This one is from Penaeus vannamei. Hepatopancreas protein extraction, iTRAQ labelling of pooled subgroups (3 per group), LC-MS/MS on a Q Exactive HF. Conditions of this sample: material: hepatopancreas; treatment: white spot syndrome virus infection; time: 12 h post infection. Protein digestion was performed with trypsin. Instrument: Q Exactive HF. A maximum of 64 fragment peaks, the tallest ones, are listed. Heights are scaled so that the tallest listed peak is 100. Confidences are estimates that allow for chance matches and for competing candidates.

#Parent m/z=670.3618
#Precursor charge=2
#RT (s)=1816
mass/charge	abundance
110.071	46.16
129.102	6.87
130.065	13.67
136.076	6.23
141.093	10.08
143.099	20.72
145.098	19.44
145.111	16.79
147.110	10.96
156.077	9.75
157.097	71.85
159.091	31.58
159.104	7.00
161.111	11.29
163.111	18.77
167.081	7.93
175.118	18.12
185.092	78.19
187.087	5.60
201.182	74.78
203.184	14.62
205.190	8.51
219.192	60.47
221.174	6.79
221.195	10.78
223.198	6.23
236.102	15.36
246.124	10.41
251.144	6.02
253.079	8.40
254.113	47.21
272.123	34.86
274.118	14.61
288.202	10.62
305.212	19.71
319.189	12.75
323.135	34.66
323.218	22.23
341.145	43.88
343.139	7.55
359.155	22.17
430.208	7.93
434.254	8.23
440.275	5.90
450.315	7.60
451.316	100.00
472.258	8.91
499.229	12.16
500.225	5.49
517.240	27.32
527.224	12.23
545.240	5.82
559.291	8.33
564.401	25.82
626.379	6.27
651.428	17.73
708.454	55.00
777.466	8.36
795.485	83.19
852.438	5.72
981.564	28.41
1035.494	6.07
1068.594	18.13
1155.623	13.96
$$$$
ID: SPSSWSGSIK[iTRAQ8plex]
Probability correct: 99%
Precursor error: +0.3 ppm | Explained intensity: 53% | Cleavages seen: 8 of 9 | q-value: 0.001 | Neutral mass: 1338.709 Da | Order taken from the database: S1-P2
Peak labels:
* 451.316 = y1
* 795.485 = y5
* 185.092 = b2
* 157.097 = a2
* 708.454 = y4
* 254.113 = b3-H2O
* 341.145 = b4-H2O
* 272.123 = b3
* 159.091 = imm W
* 981.564 = y6
* 564.401 = y2
* 359.155 = b4
* 305.212 = cleaved tag
* 1068.594 = y7
* 651.428 = y3
* 274.118 = int SW
* 1155.623 = y8
* 527.224 = b5-H2O
* 246.124 = int SW-CO
* 167.081 = b2-H2O